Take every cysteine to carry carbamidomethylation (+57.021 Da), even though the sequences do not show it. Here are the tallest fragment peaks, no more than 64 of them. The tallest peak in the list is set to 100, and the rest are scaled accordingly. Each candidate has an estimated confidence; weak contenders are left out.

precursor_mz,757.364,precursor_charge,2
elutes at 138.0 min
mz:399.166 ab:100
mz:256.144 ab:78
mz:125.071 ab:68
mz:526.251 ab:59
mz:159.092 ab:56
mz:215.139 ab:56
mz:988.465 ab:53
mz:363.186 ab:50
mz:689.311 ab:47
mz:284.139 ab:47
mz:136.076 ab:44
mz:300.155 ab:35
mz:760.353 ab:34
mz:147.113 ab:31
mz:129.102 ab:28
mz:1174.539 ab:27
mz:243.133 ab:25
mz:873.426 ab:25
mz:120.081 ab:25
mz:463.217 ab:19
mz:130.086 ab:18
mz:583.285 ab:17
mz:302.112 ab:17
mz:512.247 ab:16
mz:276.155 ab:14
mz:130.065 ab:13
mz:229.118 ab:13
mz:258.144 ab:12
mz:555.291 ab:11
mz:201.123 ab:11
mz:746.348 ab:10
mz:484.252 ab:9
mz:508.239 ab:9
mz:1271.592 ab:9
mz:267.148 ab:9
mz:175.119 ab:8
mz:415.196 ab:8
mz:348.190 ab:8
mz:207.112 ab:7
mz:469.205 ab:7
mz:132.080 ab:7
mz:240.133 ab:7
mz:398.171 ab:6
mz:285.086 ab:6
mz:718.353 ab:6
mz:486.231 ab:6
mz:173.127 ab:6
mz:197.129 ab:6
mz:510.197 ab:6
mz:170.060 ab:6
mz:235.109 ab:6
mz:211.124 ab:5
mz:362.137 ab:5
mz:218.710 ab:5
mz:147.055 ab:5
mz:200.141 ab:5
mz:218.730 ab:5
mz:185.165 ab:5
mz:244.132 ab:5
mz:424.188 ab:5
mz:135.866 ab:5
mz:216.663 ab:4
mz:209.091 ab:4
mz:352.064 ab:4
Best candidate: LEPWDLAYYSEK
Probability: 99%
Runners-up: nothing close
Modified residues: none; Molecular formula: C72H100N14O22; Matched intensity: 79%; Bonds covered: 9 of 11; Protein match: oligopeptidase A (prlC, B4F015); Organism: Proteus mirabilis
Annotation: 147.113 = y1 | 276.155 = y2 | 363.186 = y3 | 526.251 = y4 | 689.311 = y5 | 760.353 = y6 | 873.426 = y7 | 1174.539 = y9 | 1271.592 = y10 | 243.133 = b2 | 988.465 = b8 | 129.102 = y1-18 | 130.086 = y1-17 | 258.144 = y2-18 | 508.239 = y4-18 | 215.139 = a2 | 201.123 = internal DL-28 | 207.112 = internal AY-28 | 229.118 = internal DL | 235.109 = internal AY | 256.144 = internal PW-28 | 284.139 = internal PW | 300.155 = internal DLA | 302.112 = internal WD | 348.190 = internal LAY | 398.171 = internal AYY | 399.166 = internal PWD | 415.196 = internal WDL | 463.217 = internal DLAY | 486.231 = internal WDLA | 512.247 = internal PWDL | 583.285 = internal PWDLA | 746.348 = internal PWDLAY | 136.076 = immonium Y | 159.092 = immonium W

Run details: Species in the dataset: Candida albicans and Proteus mirabilis HI4320. Cleaved with trypsin. Measurements were performed with Q Exactive HF as the instrument.